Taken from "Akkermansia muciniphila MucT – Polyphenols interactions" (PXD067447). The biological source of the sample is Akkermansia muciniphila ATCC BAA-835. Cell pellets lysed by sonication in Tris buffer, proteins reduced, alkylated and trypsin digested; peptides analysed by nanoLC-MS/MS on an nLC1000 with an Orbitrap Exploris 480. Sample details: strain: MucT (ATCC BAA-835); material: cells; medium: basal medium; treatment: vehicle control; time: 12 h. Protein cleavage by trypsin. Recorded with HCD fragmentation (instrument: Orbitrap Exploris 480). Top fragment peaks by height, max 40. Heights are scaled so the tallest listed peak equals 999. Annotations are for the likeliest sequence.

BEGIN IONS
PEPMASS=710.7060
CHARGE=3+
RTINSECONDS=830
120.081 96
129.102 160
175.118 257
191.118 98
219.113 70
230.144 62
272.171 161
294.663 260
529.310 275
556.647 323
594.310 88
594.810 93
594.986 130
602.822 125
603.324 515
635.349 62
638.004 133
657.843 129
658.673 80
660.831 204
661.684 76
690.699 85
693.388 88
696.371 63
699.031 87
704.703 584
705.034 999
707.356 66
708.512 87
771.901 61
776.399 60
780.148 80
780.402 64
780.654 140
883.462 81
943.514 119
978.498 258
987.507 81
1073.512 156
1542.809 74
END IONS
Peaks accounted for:
m/z 120.08: Imm-F
m/z 175.12: y1
m/z 191.12: a2
m/z 219.11: b2
m/z 230.14: y4²⁺
m/z 294.66: y5²⁺
m/z 529.31: y9²⁺
m/z 635.35: y11²⁺
m/z 638.00: y16³⁺
m/z 657.84: b11²⁺
m/z 661.68: y17³⁺
m/z 704.70: prec-H2O³⁺
m/z 705.03: prec-NH3³⁺
m/z 771.90: b13²⁺
m/z 883.46: y15-NH3²⁺
m/z 978.50: b17²⁺
m/z 1073.51: b9
m/z 1542.81: b13
Putative peptide: FAEDKNRPDLKLDEAGRR (confidence 90%)
Modifications: none
Intensity explained: 56%
Bond coverage: 8 of 17
From protein: L-fucose isomerase (fucI, B2UN39)
Protein's organism: Akkermansia muciniphila
Precursor neutral mass: 2129.096 Da
Residues whose order the peaks leave open: E3-R7, P8-D9, L10-K11, L12-D13, A15-R17